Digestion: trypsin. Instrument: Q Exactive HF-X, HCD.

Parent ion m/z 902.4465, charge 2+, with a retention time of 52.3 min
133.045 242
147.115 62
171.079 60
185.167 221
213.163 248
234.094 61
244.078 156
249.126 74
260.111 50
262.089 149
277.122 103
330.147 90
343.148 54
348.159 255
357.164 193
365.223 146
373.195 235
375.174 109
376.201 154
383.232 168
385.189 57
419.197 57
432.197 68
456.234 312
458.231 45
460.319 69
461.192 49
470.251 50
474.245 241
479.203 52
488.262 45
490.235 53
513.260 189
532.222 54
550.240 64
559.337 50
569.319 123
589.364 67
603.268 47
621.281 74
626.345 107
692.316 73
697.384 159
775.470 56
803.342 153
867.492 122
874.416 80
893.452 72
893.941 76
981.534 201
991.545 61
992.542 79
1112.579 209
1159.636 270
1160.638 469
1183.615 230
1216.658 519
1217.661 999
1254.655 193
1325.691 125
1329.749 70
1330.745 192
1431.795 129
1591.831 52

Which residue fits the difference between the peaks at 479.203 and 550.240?
Gap of 71.037 observed, consistent with residue mass 71.037 for alanine (A).

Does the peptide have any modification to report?
Modifications to report: none.

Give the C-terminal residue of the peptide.
Arginine [R].

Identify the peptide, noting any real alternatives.
EFAMAAAMNGIALHGGSR
Probability: 0.99

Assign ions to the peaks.
249.126 (a2), 277.122 (b2), 330.147 (b3-H2O), 348.159 (b3), 376.201 (y4), 461.192 (b4-H2O), 479.203 (b4), 513.260 (y5), 550.240 (b5), 603.268 (b6-H2O), 621.281 (b6), 626.345 (y6), 692.316 (b7), 697.384 (y7), 867.492 (y9), 893.941 (precursor-NH3(2+)), 981.534 (y10), 1112.579 (y11), 1183.615 (y12), 1254.655 (y13), 1325.691 (y14)
Another precursor seems to contribute: IVC[Carbamidomethyl]TIGPASESVETLVK, charge 2, m/z 901.99; its peaks: 147.115 (y1), 213.163 (b2), 373.195 (b3), 460.319 (y4), 474.245 (b4), 589.364 (y5), 775.470 (y7), 991.545 (y9), 1159.636 (y11), 1216.658 (y12), 1329.749 (y13)